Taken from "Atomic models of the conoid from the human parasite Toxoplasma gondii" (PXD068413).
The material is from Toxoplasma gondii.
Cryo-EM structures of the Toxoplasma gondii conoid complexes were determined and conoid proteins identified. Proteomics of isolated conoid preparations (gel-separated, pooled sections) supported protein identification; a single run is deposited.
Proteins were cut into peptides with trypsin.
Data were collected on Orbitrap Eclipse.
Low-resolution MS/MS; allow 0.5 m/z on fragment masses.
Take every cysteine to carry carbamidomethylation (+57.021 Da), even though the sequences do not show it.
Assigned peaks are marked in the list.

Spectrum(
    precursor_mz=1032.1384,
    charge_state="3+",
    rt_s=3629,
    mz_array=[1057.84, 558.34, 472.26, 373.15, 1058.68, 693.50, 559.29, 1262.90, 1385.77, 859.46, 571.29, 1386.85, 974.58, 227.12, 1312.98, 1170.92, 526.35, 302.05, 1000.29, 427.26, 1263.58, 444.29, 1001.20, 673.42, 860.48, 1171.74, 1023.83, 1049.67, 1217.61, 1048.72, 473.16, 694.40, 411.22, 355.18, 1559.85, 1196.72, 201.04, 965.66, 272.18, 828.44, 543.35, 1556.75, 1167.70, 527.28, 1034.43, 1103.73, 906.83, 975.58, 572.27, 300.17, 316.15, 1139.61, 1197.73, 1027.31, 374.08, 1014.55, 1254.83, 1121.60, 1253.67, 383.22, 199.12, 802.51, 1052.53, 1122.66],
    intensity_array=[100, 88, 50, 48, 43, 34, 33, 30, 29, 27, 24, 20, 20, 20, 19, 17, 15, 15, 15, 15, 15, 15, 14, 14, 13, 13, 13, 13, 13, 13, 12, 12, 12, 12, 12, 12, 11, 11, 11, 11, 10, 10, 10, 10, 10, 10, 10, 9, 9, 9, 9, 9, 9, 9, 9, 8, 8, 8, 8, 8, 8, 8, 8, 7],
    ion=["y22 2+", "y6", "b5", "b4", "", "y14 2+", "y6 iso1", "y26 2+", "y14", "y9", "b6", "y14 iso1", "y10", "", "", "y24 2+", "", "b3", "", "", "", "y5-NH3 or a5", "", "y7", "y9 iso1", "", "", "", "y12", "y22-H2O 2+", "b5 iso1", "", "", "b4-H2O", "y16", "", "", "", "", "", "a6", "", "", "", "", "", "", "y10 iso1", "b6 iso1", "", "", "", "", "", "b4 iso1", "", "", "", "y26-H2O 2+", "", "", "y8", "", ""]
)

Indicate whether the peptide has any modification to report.
No, nothing to report.

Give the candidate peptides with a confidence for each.
GDEAVVPSPEPPSSSVSSPANEDGEDPAGSVK (0.99)

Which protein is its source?
Uncharacterized protein (TGME49_234270, S8GEH3), residues 1428 to 1459.

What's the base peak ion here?
The peak at m/z 1057.84 is the ion y22 2+, which here means the last 22 residues (PPSSSVSSPANEDGEDPAGSVK), charge 2+.

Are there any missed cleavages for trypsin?
No missed sites.